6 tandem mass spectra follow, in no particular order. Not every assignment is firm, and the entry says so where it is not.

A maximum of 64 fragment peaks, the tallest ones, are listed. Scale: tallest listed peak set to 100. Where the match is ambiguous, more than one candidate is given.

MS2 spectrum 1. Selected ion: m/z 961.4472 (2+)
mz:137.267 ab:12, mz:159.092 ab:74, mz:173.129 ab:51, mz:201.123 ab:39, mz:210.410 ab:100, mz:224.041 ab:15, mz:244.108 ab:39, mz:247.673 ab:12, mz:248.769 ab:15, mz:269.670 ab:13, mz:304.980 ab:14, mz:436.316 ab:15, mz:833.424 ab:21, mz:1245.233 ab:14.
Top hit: TVGWFTSM[Oxidation]YPMVLDMK
Confidence: 55%
Interpreted peaks:
mz:137.267 ab:12 unassigned, mz:159.092 ab:74 Imm-W, mz:173.129 ab:51 a2+, mz:201.123 ab:39 b2+, mz:210.410 ab:100 unassigned, mz:224.041 ab:15 unassigned, mz:244.108 ab:39 internal GW, mz:247.673 ab:12 unassigned, mz:248.769 ab:15 unassigned, mz:269.670 ab:13 unassigned, mz:304.980 ab:14 unassigned, mz:436.316 ab:15 unassigned, mz:833.424 ab:21 y7+, mz:1245.233 ab:14 unassigned.

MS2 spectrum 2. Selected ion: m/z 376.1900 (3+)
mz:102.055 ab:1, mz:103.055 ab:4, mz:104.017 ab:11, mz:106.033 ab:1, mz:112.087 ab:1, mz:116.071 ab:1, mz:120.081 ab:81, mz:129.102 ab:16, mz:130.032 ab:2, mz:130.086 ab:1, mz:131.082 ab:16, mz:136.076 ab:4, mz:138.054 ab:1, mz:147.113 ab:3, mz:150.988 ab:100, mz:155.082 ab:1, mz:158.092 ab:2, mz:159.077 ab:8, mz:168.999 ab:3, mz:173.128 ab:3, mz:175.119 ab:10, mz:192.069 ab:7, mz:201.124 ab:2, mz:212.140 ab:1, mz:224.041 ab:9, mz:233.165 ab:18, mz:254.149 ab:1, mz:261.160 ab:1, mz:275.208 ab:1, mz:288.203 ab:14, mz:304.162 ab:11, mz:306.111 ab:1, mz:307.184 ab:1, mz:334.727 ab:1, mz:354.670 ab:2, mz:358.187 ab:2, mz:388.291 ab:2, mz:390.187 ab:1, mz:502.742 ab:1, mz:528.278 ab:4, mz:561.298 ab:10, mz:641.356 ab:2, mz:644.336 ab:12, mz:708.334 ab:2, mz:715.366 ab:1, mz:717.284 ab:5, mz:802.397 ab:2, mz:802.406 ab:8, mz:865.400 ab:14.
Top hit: FISAM[Oxidation]KEER
Confidence: 99%
Order not fixed by the main ion series: F1-I2, K6-E7
Interpreted peaks:
mz:102.055 ab:1 Imm-E, mz:103.055 ab:4 unassigned, mz:104.017 ab:11 unassigned, mz:106.033 ab:1 unassigned, mz:112.087 ab:1 Imm-R-NH3, mz:116.071 ab:1 unassigned, mz:120.081 ab:81 Imm-F, mz:129.102 ab:16 unassigned, mz:130.032 ab:2 unassigned, mz:130.086 ab:1 unassigned, mz:131.082 ab:16 unassigned, mz:136.076 ab:4 unassigned, mz:138.054 ab:1 unassigned, mz:147.113 ab:3 unassigned, mz:150.988 ab:100 unassigned, mz:155.082 ab:1 unassigned, mz:158.092 ab:2 y1-NH3+, mz:159.077 ab:8 unassigned, mz:168.999 ab:3 unassigned, mz:173.128 ab:3 unassigned, mz:175.119 ab:10 y1+, mz:192.069 ab:7 unassigned, mz:201.124 ab:2 unassigned, mz:212.140 ab:1 unassigned, mz:224.041 ab:9 unassigned, mz:233.165 ab:18 a2+, mz:254.149 ab:1 unassigned, mz:261.160 ab:1 b2+, mz:275.208 ab:1 unassigned, mz:288.203 ab:14 unassigned, mz:304.162 ab:11 y2+, mz:306.111 ab:1 internal SAM[Oxidation], mz:307.184 ab:1 unassigned, mz:334.727 ab:1 unassigned, mz:354.670 ab:2 y5++, mz:358.187 ab:2 y6-CH4SO++, mz:388.291 ab:2 unassigned, mz:390.187 ab:1 y6++, mz:502.742 ab:1 unassigned, mz:528.278 ab:4 unassigned, mz:561.298 ab:10 y4+, mz:641.356 ab:2 unassigned, mz:644.336 ab:12 y5-CH4SO+, mz:708.334 ab:2 y5+, mz:715.366 ab:1 unassigned, mz:717.284 ab:5 unassigned, mz:802.397 ab:2 unassigned, mz:802.406 ab:8 y7-CH4SO+, mz:865.400 ab:14 unassigned.

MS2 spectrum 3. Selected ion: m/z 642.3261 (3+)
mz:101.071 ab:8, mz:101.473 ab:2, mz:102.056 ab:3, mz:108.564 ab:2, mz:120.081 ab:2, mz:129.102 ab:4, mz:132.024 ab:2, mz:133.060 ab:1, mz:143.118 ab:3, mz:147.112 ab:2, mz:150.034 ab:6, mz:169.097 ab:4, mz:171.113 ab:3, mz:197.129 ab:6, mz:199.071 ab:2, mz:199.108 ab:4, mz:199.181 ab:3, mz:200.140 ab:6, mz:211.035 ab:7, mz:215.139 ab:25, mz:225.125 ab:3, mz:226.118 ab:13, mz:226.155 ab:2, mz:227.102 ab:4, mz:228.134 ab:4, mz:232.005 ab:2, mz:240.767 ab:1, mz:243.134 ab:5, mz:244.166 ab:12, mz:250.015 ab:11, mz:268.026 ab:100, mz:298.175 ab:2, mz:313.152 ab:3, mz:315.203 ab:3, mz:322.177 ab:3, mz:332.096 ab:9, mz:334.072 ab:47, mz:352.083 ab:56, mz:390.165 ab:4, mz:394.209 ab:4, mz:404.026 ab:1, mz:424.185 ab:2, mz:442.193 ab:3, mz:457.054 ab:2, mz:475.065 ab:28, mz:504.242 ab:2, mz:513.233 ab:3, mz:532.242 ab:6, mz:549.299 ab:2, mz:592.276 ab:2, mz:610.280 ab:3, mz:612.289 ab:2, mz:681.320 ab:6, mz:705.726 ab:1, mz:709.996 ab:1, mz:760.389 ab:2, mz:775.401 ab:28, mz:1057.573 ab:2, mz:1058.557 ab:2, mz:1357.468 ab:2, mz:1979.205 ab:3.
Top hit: ELPAPQSEAVQPEYAAPK
Confidence: 90%
Order not fixed by the main ion series: E1-L2, P3-Q11, P12-E13, Y14-A15
Interpreted peaks:
mz:101.071 ab:8 Imm-Q, mz:101.473 ab:2 unassigned, mz:102.056 ab:3 a1+, mz:108.564 ab:2 unassigned, mz:120.081 ab:2 unassigned, mz:129.102 ab:4 y1-H2O+, mz:132.024 ab:2 unassigned, mz:133.060 ab:1 unassigned, mz:143.118 ab:3 unassigned, mz:147.112 ab:2 y1+, mz:150.034 ab:6 unassigned, mz:169.097 ab:4 unassigned, mz:171.113 ab:3 unassigned, mz:197.129 ab:6 unassigned, mz:199.071 ab:2 unassigned, mz:199.108 ab:4 unassigned, mz:199.181 ab:3 unassigned, mz:200.140 ab:6 unassigned, mz:211.035 ab:7 unassigned, mz:215.139 ab:25 a2+, mz:225.125 ab:3 b2-H2O+, mz:226.118 ab:13 unassigned, mz:226.155 ab:2 y2-H2O+, mz:227.102 ab:4 unassigned, mz:228.134 ab:4 unassigned, mz:232.005 ab:2 unassigned, mz:240.767 ab:1 unassigned, mz:243.134 ab:5 b2+, mz:244.166 ab:12 y2+, mz:250.015 ab:11 unassigned, mz:268.026 ab:100 unassigned, mz:298.175 ab:2 y3-NH3+, mz:313.152 ab:3 unassigned, mz:315.203 ab:3 y3+, mz:322.177 ab:3 b3-H2O+, mz:332.096 ab:9 unassigned, mz:334.072 ab:47 unassigned, mz:352.083 ab:56 unassigned, mz:390.165 ab:4 unassigned, mz:394.209 ab:4 unassigned, mz:404.026 ab:1 unassigned, mz:424.185 ab:2 unassigned, mz:442.193 ab:3 unassigned, mz:457.054 ab:2 unassigned, mz:475.065 ab:28 unassigned, mz:504.242 ab:2 unassigned, mz:513.233 ab:3 unassigned, mz:532.242 ab:6 unassigned, mz:549.299 ab:2 y5+, mz:592.276 ab:2 unassigned, mz:610.280 ab:3 unassigned, mz:612.289 ab:2 unassigned, mz:681.320 ab:6 unassigned, mz:705.726 ab:1 unassigned, mz:709.996 ab:1 unassigned, mz:760.389 ab:2 unassigned, mz:775.401 ab:28 y7+, mz:1057.573 ab:2 unassigned, mz:1058.557 ab:2 unassigned, mz:1357.468 ab:2 unassigned, mz:1979.205 ab:3 unassigned.

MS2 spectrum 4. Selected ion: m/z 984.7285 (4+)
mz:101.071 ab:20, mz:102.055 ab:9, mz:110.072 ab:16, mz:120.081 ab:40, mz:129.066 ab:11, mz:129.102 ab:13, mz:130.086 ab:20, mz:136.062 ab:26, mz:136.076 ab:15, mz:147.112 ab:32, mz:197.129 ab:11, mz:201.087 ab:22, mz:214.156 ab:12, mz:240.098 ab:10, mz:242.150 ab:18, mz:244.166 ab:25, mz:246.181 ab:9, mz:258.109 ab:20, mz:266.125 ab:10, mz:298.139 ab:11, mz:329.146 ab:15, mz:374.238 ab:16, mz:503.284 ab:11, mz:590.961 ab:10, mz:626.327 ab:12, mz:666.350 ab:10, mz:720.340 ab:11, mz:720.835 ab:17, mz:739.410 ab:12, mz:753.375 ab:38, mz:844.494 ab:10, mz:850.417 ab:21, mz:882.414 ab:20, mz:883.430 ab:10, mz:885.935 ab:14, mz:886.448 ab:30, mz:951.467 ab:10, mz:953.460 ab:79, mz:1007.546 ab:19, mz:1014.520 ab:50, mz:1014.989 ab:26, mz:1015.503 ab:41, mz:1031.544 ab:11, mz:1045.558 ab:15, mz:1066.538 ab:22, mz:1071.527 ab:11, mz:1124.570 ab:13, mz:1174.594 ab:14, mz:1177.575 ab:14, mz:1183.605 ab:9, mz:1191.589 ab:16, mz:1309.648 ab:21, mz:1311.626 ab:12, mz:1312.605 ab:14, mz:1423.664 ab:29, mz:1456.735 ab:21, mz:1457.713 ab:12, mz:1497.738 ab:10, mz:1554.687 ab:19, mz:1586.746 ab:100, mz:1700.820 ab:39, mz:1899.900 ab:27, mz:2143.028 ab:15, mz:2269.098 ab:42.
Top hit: HQKEPC[+71.0371]FQLEAGFIAEQIQLMNDQIAESYEQVK
Confidence: 90%
Interpreted peaks:
mz:101.071 ab:20 Imm-Q, mz:102.055 ab:9 Imm-E, mz:110.072 ab:16 Imm-H, mz:120.081 ab:40 Imm-F, mz:129.066 ab:11 internal AG, mz:129.102 ab:13 y1-H2O+, mz:130.086 ab:20 y1-NH3+, mz:136.062 ab:26 unassigned, mz:136.076 ab:15 Imm-Y, mz:147.112 ab:32 y1+, mz:197.129 ab:11 unassigned, mz:201.087 ab:22 internal EA, mz:214.156 ab:12 internal QL-CO, mz:240.098 ab:10 internal EQ-H2O, mz:242.150 ab:18 internal QL, mz:244.166 ab:25 unassigned, mz:246.181 ab:9 y2+, mz:258.109 ab:20 internal EQ, mz:266.125 ab:10 b2+, mz:298.139 ab:11 unassigned, mz:329.146 ab:15 internal AEQ, mz:374.238 ab:16 y3+, mz:503.284 ab:11 y4+, mz:590.961 ab:10 b15+++, mz:626.327 ab:12 unassigned, mz:666.350 ab:10 y5+, mz:720.340 ab:11 b12++, mz:720.835 ab:17 b12++ 13C, mz:739.410 ab:12 unassigned, mz:753.375 ab:38 y6+, mz:844.494 ab:10 unassigned, mz:850.417 ab:21 b14++, mz:882.414 ab:20 y7+, mz:883.430 ab:10 unassigned, mz:885.935 ab:14 b15++, mz:886.448 ab:30 unassigned, mz:951.467 ab:10 unassigned, mz:953.460 ab:79 y8+, mz:1007.546 ab:19 unassigned, mz:1014.520 ab:50 unassigned, mz:1014.989 ab:26 unassigned, mz:1015.503 ab:41 unassigned, mz:1031.544 ab:11 unassigned, mz:1045.558 ab:15 unassigned, mz:1066.538 ab:22 y9+, mz:1071.527 ab:11 unassigned, mz:1124.570 ab:13 unassigned, mz:1174.594 ab:14 unassigned, mz:1177.575 ab:14 y10-NH3+, mz:1183.605 ab:9 unassigned, mz:1191.589 ab:16 b20++, mz:1309.648 ab:21 y11+, mz:1311.626 ab:12 b10+, mz:1312.605 ab:14 unassigned, mz:1423.664 ab:29 y12+, mz:1456.735 ab:21 unassigned, mz:1457.713 ab:12 unassigned, mz:1497.738 ab:10 unassigned, mz:1554.687 ab:19 y13+, mz:1586.746 ab:100 b13+, mz:1700.820 ab:39 unassigned, mz:1899.900 ab:27 b16+, mz:2143.028 ab:15 unassigned, mz:2269.098 ab:42 b19+.

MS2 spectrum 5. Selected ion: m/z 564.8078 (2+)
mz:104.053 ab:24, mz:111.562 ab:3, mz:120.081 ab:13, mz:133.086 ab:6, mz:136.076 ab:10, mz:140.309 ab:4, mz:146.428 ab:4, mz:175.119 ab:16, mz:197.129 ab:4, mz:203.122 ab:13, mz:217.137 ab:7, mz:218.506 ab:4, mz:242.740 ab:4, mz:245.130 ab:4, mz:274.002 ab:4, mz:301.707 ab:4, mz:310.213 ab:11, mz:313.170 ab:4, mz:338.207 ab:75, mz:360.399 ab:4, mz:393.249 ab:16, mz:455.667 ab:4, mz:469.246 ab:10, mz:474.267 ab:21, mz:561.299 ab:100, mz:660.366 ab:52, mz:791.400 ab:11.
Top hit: [Gln->pyro-Glu]-QLLMVSGIER
Confidence: 99%
Order not fixed by the main ion series: Q1-L3, G7-E9
Interpreted peaks:
mz:104.053 ab:24 Imm-M, mz:111.562 ab:3 unassigned, mz:120.081 ab:13 unassigned, mz:133.086 ab:6 unassigned, mz:136.076 ab:10 unassigned, mz:140.309 ab:4 unassigned, mz:146.428 ab:4 unassigned, mz:175.119 ab:16 y1+, mz:197.129 ab:4 a2+, mz:203.122 ab:13 unassigned, mz:217.137 ab:7 internal LM-CO, mz:218.506 ab:4 unassigned, mz:242.740 ab:4 unassigned, mz:245.130 ab:4 internal LM, mz:274.002 ab:4 unassigned, mz:301.707 ab:4 unassigned, mz:310.213 ab:11 a3+, mz:313.170 ab:4 unassigned, mz:338.207 ab:75 b3+, mz:360.399 ab:4 unassigned, mz:393.249 ab:16 unassigned, mz:455.667 ab:4 unassigned, mz:469.246 ab:10 b4+, mz:474.267 ab:21 y4+, mz:561.299 ab:100 y5+, mz:660.366 ab:52 y6+, mz:791.400 ab:11 y7+.

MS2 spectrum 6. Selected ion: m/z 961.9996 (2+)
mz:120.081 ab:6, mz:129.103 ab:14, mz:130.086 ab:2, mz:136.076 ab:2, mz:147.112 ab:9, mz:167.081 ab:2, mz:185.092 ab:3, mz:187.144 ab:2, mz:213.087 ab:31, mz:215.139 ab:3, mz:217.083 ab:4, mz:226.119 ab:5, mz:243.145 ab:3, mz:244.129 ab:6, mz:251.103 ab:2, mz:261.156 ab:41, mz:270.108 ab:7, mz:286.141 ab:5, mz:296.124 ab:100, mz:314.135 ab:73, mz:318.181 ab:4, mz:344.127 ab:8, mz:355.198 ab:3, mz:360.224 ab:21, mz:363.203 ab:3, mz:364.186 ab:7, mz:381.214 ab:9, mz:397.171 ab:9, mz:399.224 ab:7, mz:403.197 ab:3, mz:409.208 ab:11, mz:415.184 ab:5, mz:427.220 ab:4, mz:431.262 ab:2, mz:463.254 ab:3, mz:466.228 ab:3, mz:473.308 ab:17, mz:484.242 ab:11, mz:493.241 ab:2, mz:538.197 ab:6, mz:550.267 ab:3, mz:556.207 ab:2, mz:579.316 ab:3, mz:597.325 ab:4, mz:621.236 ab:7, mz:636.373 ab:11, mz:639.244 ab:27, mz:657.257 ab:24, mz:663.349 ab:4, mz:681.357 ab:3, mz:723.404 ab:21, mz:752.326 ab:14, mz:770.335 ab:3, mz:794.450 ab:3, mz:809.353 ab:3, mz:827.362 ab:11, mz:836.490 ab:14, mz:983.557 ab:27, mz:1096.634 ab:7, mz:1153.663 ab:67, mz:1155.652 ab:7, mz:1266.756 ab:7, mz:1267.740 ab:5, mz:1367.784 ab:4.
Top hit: [Gln->pyro-Glu]-QMTPDTIGLFISYLVNK
Confidence: 99%
Order not fixed by the main ion series: Q1-T3, P4-D5
Interpreted peaks:
mz:120.081 ab:6 Imm-F, mz:129.103 ab:14 y1-H2O+, mz:130.086 ab:2 y1-NH3+, mz:136.076 ab:2 Imm-Y, mz:147.112 ab:9 y1+, mz:167.081 ab:2 unassigned, mz:185.092 ab:3 internal PD-CO, mz:187.144 ab:2 internal TI-CO, mz:213.087 ab:31 internal PD, mz:215.139 ab:3 internal TI, mz:217.083 ab:4 internal DT, mz:226.119 ab:5 unassigned, mz:243.145 ab:3 y2-H2O+, mz:244.129 ab:6 y2-NH3+, mz:251.103 ab:2 internal SY, mz:261.156 ab:41 y2+, mz:270.108 ab:7 unassigned, mz:286.141 ab:5 unassigned, mz:296.124 ab:100 internal TPD-H2O, mz:314.135 ab:73 internal TPD, mz:318.181 ab:4 internal GLF, mz:344.127 ab:8 b3+, mz:355.198 ab:3 unassigned, mz:360.224 ab:21 y3+, mz:363.203 ab:3 unassigned, mz:364.186 ab:7 internal ISY, mz:381.214 ab:9 unassigned, mz:397.171 ab:9 unassigned, mz:399.224 ab:7 unassigned, mz:403.197 ab:3 unassigned, mz:409.208 ab:11 unassigned, mz:415.184 ab:5 internal TPDT, mz:427.220 ab:4 internal PDTI, mz:431.262 ab:2 internal IGLF, mz:463.254 ab:3 internal SYLV, mz:466.228 ab:3 unassigned, mz:473.308 ab:17 y4+, mz:484.242 ab:11 internal PDTIG, mz:493.241 ab:2 unassigned, mz:538.197 ab:6 b5-H2O+, mz:550.267 ab:3 unassigned, mz:556.207 ab:2 b5+, mz:579.316 ab:3 unassigned, mz:597.325 ab:4 internal PDTIGL, mz:621.236 ab:7 unassigned, mz:636.373 ab:11 y5+, mz:639.244 ab:27 b6-H2O+, mz:657.257 ab:24 b6+, mz:663.349 ab:4 unassigned, mz:681.357 ab:3 unassigned, mz:723.404 ab:21 y6+, mz:752.326 ab:14 b7-H2O+, mz:770.335 ab:3 b7+, mz:794.450 ab:3 unassigned, mz:809.353 ab:3 b8-H2O+, mz:827.362 ab:11 b8+, mz:836.490 ab:14 y7+, mz:983.557 ab:27 y8+, mz:1096.634 ab:7 y9+, mz:1153.663 ab:67 y10+, mz:1155.652 ab:7 unassigned, mz:1266.756 ab:7 y11+, mz:1267.740 ab:5 unassigned, mz:1367.784 ab:4 y12+.

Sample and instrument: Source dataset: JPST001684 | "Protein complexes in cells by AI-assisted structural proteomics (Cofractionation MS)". This one is from Bacillus subtilis subsp. subtilis str. 168. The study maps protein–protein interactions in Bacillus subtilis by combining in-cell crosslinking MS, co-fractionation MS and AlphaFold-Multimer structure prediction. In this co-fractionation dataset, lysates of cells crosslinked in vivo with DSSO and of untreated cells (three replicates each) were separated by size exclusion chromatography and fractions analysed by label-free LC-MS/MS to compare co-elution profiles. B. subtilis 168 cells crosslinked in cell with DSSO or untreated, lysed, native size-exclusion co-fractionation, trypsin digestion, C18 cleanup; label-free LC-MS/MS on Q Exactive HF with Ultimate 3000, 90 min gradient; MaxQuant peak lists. Cleavage enzyme: trypsin.